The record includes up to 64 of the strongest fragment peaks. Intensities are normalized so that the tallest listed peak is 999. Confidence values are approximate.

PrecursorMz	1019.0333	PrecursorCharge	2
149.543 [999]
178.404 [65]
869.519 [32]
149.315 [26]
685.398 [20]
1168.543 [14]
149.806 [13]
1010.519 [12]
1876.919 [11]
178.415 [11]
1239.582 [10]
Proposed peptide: [+304.2071]-DENFAATDAIPSNVLR (0.60)
Fragment annotation: y8 (869.519) | y6 (685.398) | b8 (1168.543) | parent-NH3^2+ (1010.519) | b9 (1239.582)

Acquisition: The material is from Homo sapiens. The proteins had been digested by trypsin. Note that the data were acquired on Orbitrap Fusion Lumos with HCD fragmentation.